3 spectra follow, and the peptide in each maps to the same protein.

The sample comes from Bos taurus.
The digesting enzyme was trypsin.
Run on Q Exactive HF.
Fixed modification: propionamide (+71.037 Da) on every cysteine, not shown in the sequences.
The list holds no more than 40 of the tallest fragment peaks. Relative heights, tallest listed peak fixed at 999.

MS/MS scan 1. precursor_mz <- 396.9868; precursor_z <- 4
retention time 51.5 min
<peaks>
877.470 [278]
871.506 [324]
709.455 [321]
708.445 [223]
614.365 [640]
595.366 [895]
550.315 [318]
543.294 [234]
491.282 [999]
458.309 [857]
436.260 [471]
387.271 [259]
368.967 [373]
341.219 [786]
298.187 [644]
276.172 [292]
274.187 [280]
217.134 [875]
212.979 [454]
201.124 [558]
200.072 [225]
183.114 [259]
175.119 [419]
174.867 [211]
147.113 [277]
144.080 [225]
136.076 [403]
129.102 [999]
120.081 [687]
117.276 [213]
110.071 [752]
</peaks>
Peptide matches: {"LPFKEVYLHAIVR": "99%"}
Interpreted peaks:
mz,ion
110.071,imm(H)
120.081,imm(F)
136.076,imm(Y)
175.119,y1
274.187,y2
276.172,FK internal
298.187,y5++
387.271,y3
436.260,y7++
458.309,y4
491.282,y12+++
550.315,y9++
595.366,y5
614.365,y10++
708.445,y6
871.506,y7

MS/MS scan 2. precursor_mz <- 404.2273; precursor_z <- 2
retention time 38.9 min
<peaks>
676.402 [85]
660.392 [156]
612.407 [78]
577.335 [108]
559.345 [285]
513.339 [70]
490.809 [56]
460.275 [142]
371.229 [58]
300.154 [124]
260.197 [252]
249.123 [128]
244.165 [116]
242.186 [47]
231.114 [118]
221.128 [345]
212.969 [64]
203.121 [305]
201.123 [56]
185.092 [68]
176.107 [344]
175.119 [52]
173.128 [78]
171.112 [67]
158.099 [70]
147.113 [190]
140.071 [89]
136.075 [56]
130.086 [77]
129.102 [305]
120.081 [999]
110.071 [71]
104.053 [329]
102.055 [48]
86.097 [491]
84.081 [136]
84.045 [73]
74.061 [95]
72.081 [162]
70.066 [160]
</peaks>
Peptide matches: {"MVM(+15.99)LGLK": "99%"}
Interpreted peaks:
mz,ion
72.081,imm(V)
84.081,imm(K-NH3)
86.097,imm(L/I)
104.053,imm(M)
129.102,y1-H2O
130.086,y1-NH3
147.113,y1
203.121,a2
231.114,b2
242.186,y2-H2O
260.197,y2
513.339,y5-CH4SO
577.335,y5
612.407,y6-CH4SO
676.402,y6

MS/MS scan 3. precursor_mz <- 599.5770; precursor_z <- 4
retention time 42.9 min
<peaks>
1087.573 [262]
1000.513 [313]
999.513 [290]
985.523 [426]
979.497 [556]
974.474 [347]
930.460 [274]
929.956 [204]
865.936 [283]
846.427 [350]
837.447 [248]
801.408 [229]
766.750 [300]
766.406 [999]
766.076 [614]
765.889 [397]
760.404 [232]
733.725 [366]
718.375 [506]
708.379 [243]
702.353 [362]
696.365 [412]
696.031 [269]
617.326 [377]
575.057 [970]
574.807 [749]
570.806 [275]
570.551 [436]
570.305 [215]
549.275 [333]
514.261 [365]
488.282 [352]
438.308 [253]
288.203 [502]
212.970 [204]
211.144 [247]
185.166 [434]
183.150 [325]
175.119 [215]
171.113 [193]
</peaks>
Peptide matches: {"VPLKVQEADEAKLQQTEAELR": "99%"}
Interpreted peaks:
mz,ion
175.119,y1
211.144,b4-NH3++
288.203,y2
438.308,b4
488.282,y4
574.807,y20++++
575.057,y20++++ iso1
617.326,y5
696.031,y18+++
696.365,y18+++ iso1
708.379,y12++
718.375,y6
733.725,y19+++
765.889,y13++
766.076,y20+++
766.406,y20+++ iso1
801.408,y14++
846.427,y7
865.936,y15++
929.956,y16++
930.460,y16++ iso1
979.497,y17++
1087.573,y9

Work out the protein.
Valine--tRNA ligase (VARS1, E1BLV6).

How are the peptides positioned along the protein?
MVMLGLK (834-840), LPFKEVYLHAIVR (845-857), VPLKVQEADEAKLQQTEAELR (1232-1252).

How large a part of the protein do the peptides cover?
The peptides cover 41 of the 1265 residues, i.e. 3%.